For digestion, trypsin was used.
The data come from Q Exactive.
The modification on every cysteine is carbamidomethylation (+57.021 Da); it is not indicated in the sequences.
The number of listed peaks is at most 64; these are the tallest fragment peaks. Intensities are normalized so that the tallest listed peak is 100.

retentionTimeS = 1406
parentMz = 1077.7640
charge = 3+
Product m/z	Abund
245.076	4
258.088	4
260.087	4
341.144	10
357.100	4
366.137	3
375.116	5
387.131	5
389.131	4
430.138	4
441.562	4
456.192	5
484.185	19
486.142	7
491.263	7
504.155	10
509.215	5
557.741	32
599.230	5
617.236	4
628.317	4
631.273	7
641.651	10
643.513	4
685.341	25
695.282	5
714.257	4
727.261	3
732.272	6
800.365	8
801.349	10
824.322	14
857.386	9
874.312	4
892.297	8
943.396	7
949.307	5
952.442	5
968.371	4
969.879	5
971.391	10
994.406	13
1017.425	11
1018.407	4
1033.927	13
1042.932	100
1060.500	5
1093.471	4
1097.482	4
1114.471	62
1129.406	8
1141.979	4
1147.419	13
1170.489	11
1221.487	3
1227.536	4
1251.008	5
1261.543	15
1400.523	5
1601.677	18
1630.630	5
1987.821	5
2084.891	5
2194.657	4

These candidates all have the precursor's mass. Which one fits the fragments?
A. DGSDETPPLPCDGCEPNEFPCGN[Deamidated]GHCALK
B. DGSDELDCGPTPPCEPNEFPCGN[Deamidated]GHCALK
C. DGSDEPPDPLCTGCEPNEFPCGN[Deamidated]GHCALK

Which one? B, DGSDELDCGPTPPCEPNEFPCGN[Deamidated]GHCALK. b and y ions with a match: 17 for A, 28 for B and 17 for C.

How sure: 0.99
Ion assignments: y4 491.263, y5 628.317, y6 685.341, y7 800.365, y8 857.386, y9 1017.425, y9++ 509.215, y10 1114.471, y10++ 557.741, y11 1261.543, y11++ 631.273, y14 1601.677, y14++ 801.349, y17 1987.821, y17++ 994.406, y18 2084.891, y18++ 1042.932, y19++ 1093.471, y20++ 1141.979, y21++ 1170.489, b3 260.087, b4 375.116, b5 504.155, b6 617.236, b7 732.272, b8 892.297, b9 949.307, b11 1147.419, y18-H2O++ 1033.927, b4-H2O 357.100, b5-H2O 486.142, b6-H2O 599.230, b7-H2O 714.257, b11-H2O 1129.406, internal DE 245.076, internal PC 258.088, internal EPN 341.144, internal PCE 387.131, internal GSDE 389.131, internal DCGP 430.138, internal TPPC 456.192, internal PPCE 484.185, internal PPCEPN 695.282